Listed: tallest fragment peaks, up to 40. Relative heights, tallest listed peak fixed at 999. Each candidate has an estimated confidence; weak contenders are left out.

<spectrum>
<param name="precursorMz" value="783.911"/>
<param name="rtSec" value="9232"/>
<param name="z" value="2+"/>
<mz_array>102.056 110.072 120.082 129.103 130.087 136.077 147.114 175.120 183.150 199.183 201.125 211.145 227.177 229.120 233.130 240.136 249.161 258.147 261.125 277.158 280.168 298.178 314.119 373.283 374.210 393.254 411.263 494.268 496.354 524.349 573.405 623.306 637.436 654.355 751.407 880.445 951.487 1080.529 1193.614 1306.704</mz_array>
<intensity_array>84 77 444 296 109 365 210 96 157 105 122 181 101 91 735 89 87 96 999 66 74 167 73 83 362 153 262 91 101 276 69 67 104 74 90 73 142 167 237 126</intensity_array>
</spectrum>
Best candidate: PYILEAEKEAFEK (0.99)
PTMs: none
Formula: C73H111N15O23
Backbone bonds with an ion: 9 of 12
Protein match: Cytochrome b-c1 complex subunit 7, mitochondrial (QCR7, Q5ABS1)
Residues: 105-117
Cleavage: one end was not made by the enzyme
Residues the ladder does not order: P1-Y2, A10-E12
Annotated peaks: 147.11 is y1; 494.27 is y4; 623.31 is y5; 751.41 is y6; 880.45 is y7; 951.49 is y8; 1080.53 is y9; 1193.61 is y10; 1306.70 is y11; 261.13 is b2; 374.21 is b3; 129.10 is y1-H2O; 130.09 is y1-NH3; 258.15 is y2-H2O; 233.13 is a2; 199.18 is internal IL-CO; 227.18 is internal IL; 249.16 is internal YI-CO; 277.16 is internal YI; 102.06 is immonium E; 120.08 is immonium F; 136.08 is immonium Y

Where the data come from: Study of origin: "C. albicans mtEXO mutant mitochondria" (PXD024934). Source organism: Candida albicans. Sample details: material: isolated mitochondria; extract: FASP trypsin digest. For digestion, trypsin was used. MS2 spectra: HCD, acquired on LTQ Orbitrap Elite.